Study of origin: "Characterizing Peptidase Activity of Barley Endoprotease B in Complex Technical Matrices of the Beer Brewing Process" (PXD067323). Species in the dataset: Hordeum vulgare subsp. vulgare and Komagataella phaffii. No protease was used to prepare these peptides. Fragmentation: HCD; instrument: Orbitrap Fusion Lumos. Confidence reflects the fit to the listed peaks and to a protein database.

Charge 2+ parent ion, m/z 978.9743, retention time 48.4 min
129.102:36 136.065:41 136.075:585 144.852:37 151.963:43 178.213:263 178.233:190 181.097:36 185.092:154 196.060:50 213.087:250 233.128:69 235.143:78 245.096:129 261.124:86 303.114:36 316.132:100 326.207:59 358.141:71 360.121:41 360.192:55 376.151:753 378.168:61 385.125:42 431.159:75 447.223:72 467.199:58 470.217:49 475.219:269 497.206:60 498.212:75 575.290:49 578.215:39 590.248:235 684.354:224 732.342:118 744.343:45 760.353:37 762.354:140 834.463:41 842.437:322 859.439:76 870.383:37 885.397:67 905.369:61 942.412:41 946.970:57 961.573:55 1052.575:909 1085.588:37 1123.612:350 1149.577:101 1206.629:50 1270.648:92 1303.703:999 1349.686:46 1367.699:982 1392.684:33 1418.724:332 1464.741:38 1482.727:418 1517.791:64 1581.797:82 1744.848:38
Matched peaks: y8 (842.437), y10 (1052.575), y11 (1123.612), y12 (1270.648), y13 (1367.699), y13^2+ (684.354), y14 (1482.727), y15 (1581.797), y16 (1744.848), b2 (213.087), b3 (376.151), b4 (475.219), b5 (590.248), b8 (905.369), y13-64 (1303.703), y13-18 (1349.686), y14-64 (1418.724), y15-64 (1517.791), b3-18 (358.141), a2 (185.092), a4 (447.223), precursor-64^2+ (946.970), int PY-28 (233.128), int PM(+15.99) (245.096), int PY (261.124), int PM(+15.99)A (316.132), int DPM(+15.99) (360.121), int PYV (360.192), int YVD (378.168), int DPM(+15.99)A (431.159), immonium Y (136.075)
Leading candidate: DPYVDPM(+15.99)APLPRSGPEIS - 0.90
Mods: oxidation on M7
Monoisotopic mass: 1955.9299 Da
Cleavages seen: 8 of 17
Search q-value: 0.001
Measured neutral mass: 1955.934 Da
Residues the ladder does not order: D1-P2, P9-L10, P11-S18